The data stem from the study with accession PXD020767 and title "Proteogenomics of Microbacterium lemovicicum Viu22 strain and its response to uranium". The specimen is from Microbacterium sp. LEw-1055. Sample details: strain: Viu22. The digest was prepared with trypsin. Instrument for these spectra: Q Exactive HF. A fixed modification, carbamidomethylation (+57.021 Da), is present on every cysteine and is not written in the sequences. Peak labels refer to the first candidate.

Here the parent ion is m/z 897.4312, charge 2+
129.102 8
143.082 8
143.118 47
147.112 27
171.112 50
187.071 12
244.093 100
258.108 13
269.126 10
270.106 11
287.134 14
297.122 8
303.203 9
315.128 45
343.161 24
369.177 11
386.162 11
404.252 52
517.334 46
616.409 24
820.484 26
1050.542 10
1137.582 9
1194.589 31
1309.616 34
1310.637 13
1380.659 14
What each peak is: 147.11 y1+, 303.20 y3+, 404.25 y4+, 517.33 y5+, 616.41 y6+, 820.48 y8+, 1050.54 y10+, 1137.58 y11+, 1194.59 y12+, 1309.62 y13+, 1380.66 y14+, 171.11 b2+, 343.16 b4+, 129.10 y1-H2O+, 143.12 a2+, 143.08 int(AA), 187.07 int(DA), 244.09 int(AGD), 258.11 int(DAA), 315.13 int(AGDA)
Candidate: VAGDAADGSDDGFVLTGVK (99%)
Mods: none
Formula: C76H120N20O30
Matched intensity: 88%
Bonds covered: 13 of 18
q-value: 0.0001